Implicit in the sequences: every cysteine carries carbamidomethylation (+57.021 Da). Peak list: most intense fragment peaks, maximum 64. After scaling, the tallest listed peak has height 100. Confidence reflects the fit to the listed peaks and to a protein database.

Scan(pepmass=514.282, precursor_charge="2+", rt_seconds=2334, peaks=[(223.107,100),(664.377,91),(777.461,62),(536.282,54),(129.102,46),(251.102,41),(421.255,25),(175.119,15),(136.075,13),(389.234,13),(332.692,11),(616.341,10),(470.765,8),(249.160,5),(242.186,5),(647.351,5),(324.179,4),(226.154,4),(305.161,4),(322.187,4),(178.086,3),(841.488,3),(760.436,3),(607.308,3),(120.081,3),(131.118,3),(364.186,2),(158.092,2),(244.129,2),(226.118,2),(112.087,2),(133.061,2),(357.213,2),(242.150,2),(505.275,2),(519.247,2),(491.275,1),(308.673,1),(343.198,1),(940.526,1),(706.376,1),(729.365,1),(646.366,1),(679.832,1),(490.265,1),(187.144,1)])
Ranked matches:
1. SYIKDVFR: 50%
2. SYLKDVFR: 50%
Mass alone cannot separate the I and L versions.
Measured neutral mass: 1026.549 Da
Explained peaks (first sequence):
112.09 immonium R-NH3
120.08 immonium F
136.08 immonium Y
158.09 y1-NH3
175.12 y1
223.11 a2
242.19 IK internal
244.13 KD internal
251.10 b2
305.16 y2-NH3
322.19 y2
324.18 y5-NH3++
332.69 y5++
343.20 KDV internal
357.21 IKD internal
364.19 b3
389.23 y6++
421.26 y3
470.77 y7++
490.27 KDVF internal
505.28 precursor-H2O++
536.28 y4
607.31 b5
646.37 y5-H2O
647.35 y5-NH3
664.38 y5
706.38 b6
760.44 y6-NH3
777.46 y6
940.53 y7

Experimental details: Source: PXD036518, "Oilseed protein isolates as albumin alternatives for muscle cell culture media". The sample: organism: Glycine max; material: soybean protein isolate; extract: alkaline extraction, acid precipitation, soluble at pH 7.2, ultrafiltration 3 kDa. The protein sample was treated with trypsin for digestion. The mass spectrometer used was Orbitrap Exploris 480, with HCD as the fragmentation method.